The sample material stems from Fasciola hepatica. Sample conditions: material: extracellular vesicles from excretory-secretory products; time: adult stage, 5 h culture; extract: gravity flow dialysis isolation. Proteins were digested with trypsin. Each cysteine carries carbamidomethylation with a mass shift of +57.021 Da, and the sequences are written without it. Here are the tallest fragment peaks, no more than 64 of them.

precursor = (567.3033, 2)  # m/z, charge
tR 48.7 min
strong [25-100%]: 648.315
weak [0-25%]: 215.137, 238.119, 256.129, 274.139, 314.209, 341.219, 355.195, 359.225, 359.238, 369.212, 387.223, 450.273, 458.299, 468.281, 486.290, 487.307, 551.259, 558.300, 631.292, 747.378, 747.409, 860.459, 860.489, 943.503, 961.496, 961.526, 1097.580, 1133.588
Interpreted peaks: 551.259 is y5; 648.315 is y6; 747.378 is y7; 860.459 is y8; 274.139 is b3; 387.223 is b4; 486.290 is b5; 631.292 is y6-NH3; 943.503 is y9-H2O; 256.129 is b3-H2O; 369.212 is b4-H2O; 468.281 is b5-H2O; 359.225 is a4; 458.299 is a5; 558.300 is parent-H2O 2+; 1133.588 is parent; 215.137 is int. TL; 314.209 is int. TLV; 355.195 is int. VPAS
Assignment: ATTLVPASSMR
Confidence: very strong
PTMs: none; Formula: C47H84N14O16S; Theoretical neutral mass: 1132.5910 Da; Precursor error: +0.9 ppm; Matched intensity: 88%; Cleavages seen: 4 of 10; Neutral mass: 1132.592 Da